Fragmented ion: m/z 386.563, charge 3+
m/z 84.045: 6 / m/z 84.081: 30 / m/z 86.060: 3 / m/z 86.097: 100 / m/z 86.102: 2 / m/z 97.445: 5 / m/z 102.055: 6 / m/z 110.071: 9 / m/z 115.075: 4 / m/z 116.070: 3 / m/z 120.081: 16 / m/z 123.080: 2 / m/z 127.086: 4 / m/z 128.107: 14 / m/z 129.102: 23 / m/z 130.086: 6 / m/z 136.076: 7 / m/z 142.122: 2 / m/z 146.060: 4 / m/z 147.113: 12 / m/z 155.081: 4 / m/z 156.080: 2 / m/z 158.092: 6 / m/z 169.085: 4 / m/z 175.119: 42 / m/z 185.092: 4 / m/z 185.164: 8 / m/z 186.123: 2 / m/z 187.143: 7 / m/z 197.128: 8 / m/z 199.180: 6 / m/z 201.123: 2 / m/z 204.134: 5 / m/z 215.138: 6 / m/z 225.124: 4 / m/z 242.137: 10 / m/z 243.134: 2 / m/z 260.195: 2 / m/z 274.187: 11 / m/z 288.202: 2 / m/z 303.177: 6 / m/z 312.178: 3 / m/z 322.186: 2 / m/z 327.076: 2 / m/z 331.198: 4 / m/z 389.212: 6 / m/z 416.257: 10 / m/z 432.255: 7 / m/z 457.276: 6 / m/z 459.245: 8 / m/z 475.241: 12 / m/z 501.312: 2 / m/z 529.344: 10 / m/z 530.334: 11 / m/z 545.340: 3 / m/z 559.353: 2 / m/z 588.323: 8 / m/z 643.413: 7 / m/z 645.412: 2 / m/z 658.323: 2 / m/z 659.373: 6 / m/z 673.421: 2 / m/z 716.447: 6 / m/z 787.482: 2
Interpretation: KGASLLLYHR
Certainty: secure
Other possibilities: none
PTMs: none
Formula: C53H88N16O13
Share of listed intensity explained: 46%
Bonds covered: 6 of 9
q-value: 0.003
Neutral mass: 1156.667 Da
Stretches of unproven order: K1-G2, A3-L5
Labelled peaks:
m/z 84.045: 6 [n/a] / m/z 84.081: 30 [imm. K-NH3] / m/z 86.060: 3 [n/a] / m/z 86.097: 100 [imm. L/I] / m/z 86.102: 2 [n/a] / m/z 97.445: 5 [n/a] / m/z 102.055: 6 [n/a] / m/z 110.071: 9 [imm. H] / m/z 115.075: 4 [n/a] / m/z 116.070: 3 [n/a] / m/z 120.081: 16 [b_3-H2O++] / m/z 123.080: 2 [n/a] / m/z 127.086: 4 [n/a] / m/z 128.107: 14 [n/a] / m/z 129.102: 23 [n/a] / m/z 130.086: 6 [n/a] / m/z 136.076: 7 [imm. Y] / m/z 142.122: 2 [n/a] / m/z 146.060: 4 [n/a] / m/z 147.113: 12 [n/a] / m/z 155.081: 4 [n/a] / m/z 156.080: 2 [n/a] / m/z 158.092: 6 [y_1-NH3] / m/z 169.085: 4 [n/a] / m/z 175.119: 42 [y_1] / m/z 185.092: 4 [n/a] / m/z 185.164: 8 [n/a] / m/z 186.123: 2 [b_2] / m/z 187.143: 7 [n/a] / m/z 197.128: 8 [n/a] / m/z 199.180: 6 [n/a] / m/z 201.123: 2 [n/a] / m/z 204.134: 5 [n/a] / m/z 215.138: 6 [n/a] / m/z 225.124: 4 [n/a] / m/z 242.137: 10 [n/a] / m/z 243.134: 2 [n/a] / m/z 260.195: 2 [n/a] / m/z 274.187: 11 [n/a] / m/z 288.202: 2 [n/a] / m/z 303.177: 6 [n/a] / m/z 312.178: 3 [y_2] / m/z 322.186: 2 [n/a] / m/z 327.076: 2 [n/a] / m/z 331.198: 4 [n/a] / m/z 389.212: 6 [n/a] / m/z 416.257: 10 [n/a] / m/z 432.255: 7 [n/a] / m/z 457.276: 6 [b_5] / m/z 459.245: 8 [n/a] / m/z 475.241: 12 [y_3] / m/z 501.312: 2 [n/a] / m/z 529.344: 10 [n/a] / m/z 530.334: 11 [n/a] / m/z 545.340: 3 [n/a] / m/z 559.353: 2 [n/a] / m/z 588.323: 8 [y_4] / m/z 643.413: 7 [n/a] / m/z 645.412: 2 [n/a] / m/z 658.323: 2 [n/a] / m/z 659.373: 6 [n/a] / m/z 673.421: 2 [n/a] / m/z 716.447: 6 [n/a] / m/z 787.482: 2 [n/a]

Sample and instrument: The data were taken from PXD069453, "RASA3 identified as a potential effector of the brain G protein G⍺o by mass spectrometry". Biological source: Mus musculus. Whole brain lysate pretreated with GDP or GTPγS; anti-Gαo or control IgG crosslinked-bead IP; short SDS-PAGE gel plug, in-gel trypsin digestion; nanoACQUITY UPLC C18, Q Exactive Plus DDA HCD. Peptides were produced with trypsin as the protease. Data were collected with HCD fragmentation on Q Exactive Plus.